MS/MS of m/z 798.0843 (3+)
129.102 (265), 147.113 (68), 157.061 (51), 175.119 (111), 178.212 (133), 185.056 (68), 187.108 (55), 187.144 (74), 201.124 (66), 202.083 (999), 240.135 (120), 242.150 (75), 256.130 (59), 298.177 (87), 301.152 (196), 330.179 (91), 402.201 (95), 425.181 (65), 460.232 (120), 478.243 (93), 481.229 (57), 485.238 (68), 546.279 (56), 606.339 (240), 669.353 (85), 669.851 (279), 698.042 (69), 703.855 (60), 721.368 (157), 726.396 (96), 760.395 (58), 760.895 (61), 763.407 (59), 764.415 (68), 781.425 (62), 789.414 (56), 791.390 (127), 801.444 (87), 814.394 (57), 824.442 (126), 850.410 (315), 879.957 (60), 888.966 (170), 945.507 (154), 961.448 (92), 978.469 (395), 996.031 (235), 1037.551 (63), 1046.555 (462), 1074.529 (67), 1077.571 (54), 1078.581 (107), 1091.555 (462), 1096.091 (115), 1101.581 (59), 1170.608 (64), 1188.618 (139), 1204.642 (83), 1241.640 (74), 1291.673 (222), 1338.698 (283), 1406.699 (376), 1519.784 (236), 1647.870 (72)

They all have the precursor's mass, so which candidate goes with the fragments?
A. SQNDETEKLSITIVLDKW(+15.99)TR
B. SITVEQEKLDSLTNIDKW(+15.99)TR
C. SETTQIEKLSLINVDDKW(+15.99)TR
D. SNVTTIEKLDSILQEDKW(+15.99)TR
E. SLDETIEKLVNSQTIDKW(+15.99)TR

SNVTTIEKLDSILQEDKW(+15.99)TR, labeled D. b and y ions matched in the spectrum: 4 for A, 5 for B, 4 for C, 26 for D and 5 for E.

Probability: 0.99
Interpreted peaks:
175.119: y1
185.056: b2-NH3
201.124: int VT
202.083: b2
242.150: int LQ
301.152: b3
402.201: b4
460.232: y3-H2O
478.243: y3
481.229: y7-NH3++
485.238: b5-H2O
546.279: y8++
606.339: y4
698.042: y17+++
703.855: y11++
721.368: y5
760.395: y12++
760.895: y12++ iso1
763.407: b14-NH3++
824.442: y13++
850.410: y6
879.957: y14-H2O++
888.966: y14++
945.507: y15++
961.448: y7-NH3
978.469: y7
996.031: y16++
1037.551: y17-H2O++
1046.555: y17++
1074.529: y8-NH3
1091.555: y8
1096.091: y18++
1101.581: b10
1170.608: b11-H2O
1188.618: b11
1204.642: y9
1291.673: y10
1406.699: y11
1519.784: y12
1647.870: y13